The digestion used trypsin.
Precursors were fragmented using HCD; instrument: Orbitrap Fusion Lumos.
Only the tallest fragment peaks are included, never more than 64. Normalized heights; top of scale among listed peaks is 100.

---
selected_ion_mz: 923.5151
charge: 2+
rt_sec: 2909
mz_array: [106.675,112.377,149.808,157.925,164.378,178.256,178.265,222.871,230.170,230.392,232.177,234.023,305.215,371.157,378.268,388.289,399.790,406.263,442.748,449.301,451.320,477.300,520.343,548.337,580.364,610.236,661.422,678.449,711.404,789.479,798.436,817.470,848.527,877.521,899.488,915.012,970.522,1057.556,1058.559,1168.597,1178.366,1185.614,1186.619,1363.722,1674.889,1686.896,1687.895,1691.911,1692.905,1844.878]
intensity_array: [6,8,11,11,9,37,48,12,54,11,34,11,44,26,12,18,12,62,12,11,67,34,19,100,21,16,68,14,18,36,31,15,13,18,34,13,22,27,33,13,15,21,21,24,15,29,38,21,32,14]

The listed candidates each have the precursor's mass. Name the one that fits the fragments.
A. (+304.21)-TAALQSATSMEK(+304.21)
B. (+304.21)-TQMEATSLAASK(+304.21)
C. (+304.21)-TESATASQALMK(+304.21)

Answer: A ((+304.21)-TAALQSATSMEK(+304.21)). Matches among the b and y ions: 13 for A, 2 for B and 2 for C.

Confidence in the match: 0.99
Identified fragments: 305.215 (tag ion), 378.268 (a1), 406.263 (b1), 449.301 (a2), 451.320 (y1), 477.300 (b2), 520.343 (a3), 548.337 (b3), 580.364 (y2), 661.422 (b4), 711.404 (y3), 789.479 (b5), 798.436 (y4), 899.488 (y5), 915.012 (precursor-NH3 2+), 970.522 (y6), 1057.556 (y7), 1058.559 (y7 isotope), 1168.597 (y8-NH3), 1185.614 (y8), 1186.619 (y8 isotope)